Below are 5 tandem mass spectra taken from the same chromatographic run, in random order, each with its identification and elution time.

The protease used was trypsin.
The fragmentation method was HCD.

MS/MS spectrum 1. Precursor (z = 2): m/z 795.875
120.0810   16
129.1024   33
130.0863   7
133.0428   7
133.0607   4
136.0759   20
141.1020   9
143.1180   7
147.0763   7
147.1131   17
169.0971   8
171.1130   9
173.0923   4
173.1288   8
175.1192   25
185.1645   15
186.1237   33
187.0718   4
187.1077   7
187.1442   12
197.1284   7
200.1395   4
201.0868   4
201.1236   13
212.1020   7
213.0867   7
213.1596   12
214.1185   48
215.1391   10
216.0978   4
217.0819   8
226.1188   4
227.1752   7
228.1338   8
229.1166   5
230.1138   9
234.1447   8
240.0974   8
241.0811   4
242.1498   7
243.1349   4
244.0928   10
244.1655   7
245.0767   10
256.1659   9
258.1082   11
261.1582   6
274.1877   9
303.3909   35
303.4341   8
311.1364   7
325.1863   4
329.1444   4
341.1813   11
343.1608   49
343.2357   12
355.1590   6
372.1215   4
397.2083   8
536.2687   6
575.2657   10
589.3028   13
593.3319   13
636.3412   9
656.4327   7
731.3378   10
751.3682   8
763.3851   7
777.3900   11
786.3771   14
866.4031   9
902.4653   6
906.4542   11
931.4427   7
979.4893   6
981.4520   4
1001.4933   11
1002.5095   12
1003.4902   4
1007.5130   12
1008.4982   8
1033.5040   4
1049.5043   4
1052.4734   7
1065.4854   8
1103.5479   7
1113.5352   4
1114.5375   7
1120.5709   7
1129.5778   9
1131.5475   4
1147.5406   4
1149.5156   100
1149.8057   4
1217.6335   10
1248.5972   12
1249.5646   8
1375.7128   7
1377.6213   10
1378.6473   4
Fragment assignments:
mz,ion
120.08,F immonium
175.12,y1+
186.12,a2+
214.12,b2+
343.16,b3+
397.21,int. EVPA
575.27,y10++
636.34,y5+
751.37,y6+
866.40,y7+
1052.47,y9+
1149.52,y10+
1248.60,y11+
1377.62,y12+
Interpretation: NVEVPADDDVFQSR
Certainty: confident, 99%
Eluted at 49.9 min

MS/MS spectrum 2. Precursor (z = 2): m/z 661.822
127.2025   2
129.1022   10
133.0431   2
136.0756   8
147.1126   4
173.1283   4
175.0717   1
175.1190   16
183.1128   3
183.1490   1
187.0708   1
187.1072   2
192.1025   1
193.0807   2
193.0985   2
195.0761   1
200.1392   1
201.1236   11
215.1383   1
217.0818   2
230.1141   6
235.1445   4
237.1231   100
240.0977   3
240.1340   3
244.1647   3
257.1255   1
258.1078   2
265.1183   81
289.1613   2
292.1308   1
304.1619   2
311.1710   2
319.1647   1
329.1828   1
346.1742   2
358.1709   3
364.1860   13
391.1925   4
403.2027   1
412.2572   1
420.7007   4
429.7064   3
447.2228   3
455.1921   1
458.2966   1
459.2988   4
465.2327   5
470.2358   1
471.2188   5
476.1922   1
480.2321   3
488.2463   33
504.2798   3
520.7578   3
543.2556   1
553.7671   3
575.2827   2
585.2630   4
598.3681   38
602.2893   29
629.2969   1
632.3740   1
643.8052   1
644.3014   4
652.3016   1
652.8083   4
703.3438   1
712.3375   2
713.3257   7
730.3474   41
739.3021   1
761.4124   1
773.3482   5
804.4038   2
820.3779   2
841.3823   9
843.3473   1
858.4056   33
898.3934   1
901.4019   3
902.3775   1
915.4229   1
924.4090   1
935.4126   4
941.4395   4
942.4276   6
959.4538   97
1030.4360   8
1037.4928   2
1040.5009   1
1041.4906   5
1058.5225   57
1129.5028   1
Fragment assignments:
mz,ion
136.08,Y immonium
173.13,int. VT-CO
175.12,y1+
183.11,int. VT-H2O
201.12,int. VT
217.08,int. SE
230.11,int. TQ
237.12,a2+
257.13,int. QQ
265.12,b2+
304.16,y2+
311.17,int. VTQ-H2O
329.18,int. VTQ
346.17,b3-H2O+
358.17,int. TQQ
364.19,b3+
391.19,y3+
420.70,y7-H2O++
429.71,y7++
447.22,b4-H2O+
465.23,b4+
470.24,y4-H2O+
471.22,y4-NH3+
480.23,y8++
488.25,y4+
520.76,y9-H2O++
575.28,b5-H2O+
585.26,y5-NH3+
602.29,y5+
652.81,precursor-H2O++
703.34,b6-H2O+
712.34,y6-H2O+
713.33,y6-NH3+
730.35,y6+
841.38,y7-NH3+
858.41,y7+
915.42,b8-NH3+
941.44,y8-H2O+
942.43,y8-NH3+
959.45,y8+
1041.49,y9-NH3+
1058.52,y9+
Interpretation: TYVTQQNPSER
Certainty: confident, 99%
Eluted at 8.0 min

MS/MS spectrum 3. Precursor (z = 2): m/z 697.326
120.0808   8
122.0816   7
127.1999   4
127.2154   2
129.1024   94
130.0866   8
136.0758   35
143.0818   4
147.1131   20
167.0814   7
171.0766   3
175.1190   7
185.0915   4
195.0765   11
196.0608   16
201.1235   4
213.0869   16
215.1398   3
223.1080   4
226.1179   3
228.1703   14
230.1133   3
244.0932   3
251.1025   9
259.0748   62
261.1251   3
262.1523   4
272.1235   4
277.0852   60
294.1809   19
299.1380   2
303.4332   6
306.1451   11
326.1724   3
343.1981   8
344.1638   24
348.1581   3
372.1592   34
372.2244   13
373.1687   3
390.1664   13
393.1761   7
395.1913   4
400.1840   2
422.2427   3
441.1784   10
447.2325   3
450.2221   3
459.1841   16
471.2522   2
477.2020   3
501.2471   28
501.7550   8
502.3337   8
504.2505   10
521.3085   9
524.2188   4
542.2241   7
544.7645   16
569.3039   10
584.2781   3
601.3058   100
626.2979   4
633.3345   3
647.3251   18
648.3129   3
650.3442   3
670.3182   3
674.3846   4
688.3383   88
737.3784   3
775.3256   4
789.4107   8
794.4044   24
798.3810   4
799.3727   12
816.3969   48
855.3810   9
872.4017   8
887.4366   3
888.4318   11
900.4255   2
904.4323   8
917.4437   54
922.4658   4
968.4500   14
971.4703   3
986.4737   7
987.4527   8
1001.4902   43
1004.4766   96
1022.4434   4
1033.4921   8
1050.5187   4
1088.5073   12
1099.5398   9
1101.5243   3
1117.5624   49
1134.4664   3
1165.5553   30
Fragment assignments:
mz,ion
167.08,int. SP-H2O
175.12,y1+
185.09,int. SP
201.12,int. IS
213.09,b2-CH4SO+
230.11,int. TQ
259.07,b2-H2O+
261.13,int. M(+15.99)I
262.15,y2+
277.09,b2+
299.14,int. SPGG
326.17,b3-CH4SO+
348.16,int. M(+15.99)IS
372.16,b3-H2O+
390.17,b3+
447.23,y4+
450.22,y9-H2O++
477.20,b4+
504.25,y5+
584.28,y6-NH3+
601.31,y6+
688.34,y7+
775.33,b7-H2O+
798.38,y8-H2O+
799.37,y8-NH3+
816.40,y8+
900.43,y9-NH3+
917.44,y9+
986.47,y10-H2O+
987.45,y10-NH3+
1004.48,y10+
1117.56,y11+
Interpretation: EM(+15.99)ISTQSPGGQSR
Certainty: confident, 99%
Eluted at 7.1 min

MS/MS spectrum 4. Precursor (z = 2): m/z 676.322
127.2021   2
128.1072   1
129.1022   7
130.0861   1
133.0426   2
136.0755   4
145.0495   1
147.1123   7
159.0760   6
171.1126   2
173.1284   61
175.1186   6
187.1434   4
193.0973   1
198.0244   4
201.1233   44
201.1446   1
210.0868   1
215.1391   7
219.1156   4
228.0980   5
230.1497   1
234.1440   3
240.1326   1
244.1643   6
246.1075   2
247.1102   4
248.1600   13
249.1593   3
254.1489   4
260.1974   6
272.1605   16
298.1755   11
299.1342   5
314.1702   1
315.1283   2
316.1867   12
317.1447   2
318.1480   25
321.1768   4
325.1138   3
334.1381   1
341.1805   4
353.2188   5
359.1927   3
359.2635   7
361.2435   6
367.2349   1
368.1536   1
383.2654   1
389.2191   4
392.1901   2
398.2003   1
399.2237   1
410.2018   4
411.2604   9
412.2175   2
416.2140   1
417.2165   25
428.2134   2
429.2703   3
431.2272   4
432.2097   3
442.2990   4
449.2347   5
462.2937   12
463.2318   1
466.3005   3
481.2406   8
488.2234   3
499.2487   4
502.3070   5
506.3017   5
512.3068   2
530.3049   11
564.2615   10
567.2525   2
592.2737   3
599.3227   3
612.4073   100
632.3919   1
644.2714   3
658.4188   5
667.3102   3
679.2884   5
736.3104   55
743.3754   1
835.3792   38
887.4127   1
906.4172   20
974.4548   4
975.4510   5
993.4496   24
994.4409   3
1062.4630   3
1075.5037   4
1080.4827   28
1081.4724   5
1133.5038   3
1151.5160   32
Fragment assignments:
mz,ion
129.10,y1-H2O+
130.09,y1-NH3+
147.11,y1+
159.08,int. AS
171.11,int. AV
173.13,a2+
201.12,b2+
228.10,int. ASS-H2O
234.14,y2+
244.16,a3+
246.11,int. ASS
254.15,b3-H2O+
272.16,b3+
317.14,int. ASSA
321.18,y3+
341.18,b4-H2O+
359.19,b4+
428.21,b5-H2O+
431.23,y4-H2O+
432.21,y4-NH3+
449.23,y4+
488.22,y10-H2O++
499.25,b6-H2O+
564.26,y5+
567.25,y12-H2O++
667.31,precursor-H2O++
679.29,y6+
736.31,y7+
835.38,y8+
906.42,y9+
993.45,y10+
1062.46,y11-H2O+
1080.48,y11+
1133.50,y12-H2O+
1151.52,y12+
Interpretation: SIASSAVGDDQSSK
Certainty: confident, 99%
Eluted at 10.1 min

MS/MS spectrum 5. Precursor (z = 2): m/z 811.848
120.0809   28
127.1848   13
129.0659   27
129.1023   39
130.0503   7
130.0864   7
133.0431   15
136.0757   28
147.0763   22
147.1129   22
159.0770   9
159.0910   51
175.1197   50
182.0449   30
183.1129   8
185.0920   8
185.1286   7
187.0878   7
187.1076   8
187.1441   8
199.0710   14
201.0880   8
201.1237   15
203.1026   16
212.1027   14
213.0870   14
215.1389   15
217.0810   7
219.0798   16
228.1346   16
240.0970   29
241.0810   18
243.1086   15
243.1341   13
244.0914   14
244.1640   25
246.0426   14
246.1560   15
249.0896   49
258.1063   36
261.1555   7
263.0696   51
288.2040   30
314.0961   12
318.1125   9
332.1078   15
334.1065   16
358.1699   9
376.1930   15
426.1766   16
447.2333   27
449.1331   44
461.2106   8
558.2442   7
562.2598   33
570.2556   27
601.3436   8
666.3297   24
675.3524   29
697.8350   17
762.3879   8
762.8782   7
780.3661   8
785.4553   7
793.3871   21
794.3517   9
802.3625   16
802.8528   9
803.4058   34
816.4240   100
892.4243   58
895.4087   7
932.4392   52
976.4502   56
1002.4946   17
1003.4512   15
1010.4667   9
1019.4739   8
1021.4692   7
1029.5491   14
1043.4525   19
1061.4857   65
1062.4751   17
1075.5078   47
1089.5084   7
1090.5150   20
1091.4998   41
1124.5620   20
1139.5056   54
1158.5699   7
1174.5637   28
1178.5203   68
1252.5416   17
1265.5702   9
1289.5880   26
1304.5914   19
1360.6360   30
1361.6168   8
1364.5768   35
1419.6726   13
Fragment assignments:
mz,ion
175.12,y1+
199.07,b2-CH4SO+
263.07,b2+
334.11,b3+
376.19,y3+
447.23,y4+
449.13,b4+
562.26,y5+
675.35,y6+
802.85,precursor-H2O++
803.41,y7+
932.44,y8+
1043.45,b9-H2O+
1061.49,y9+
1174.56,y10+
1289.59,y11+
1360.64,y12+
Interpretation: DM(+15.99)ADLEEQLDASNR
Certainty: confident, 99%
Eluted at 36.8 min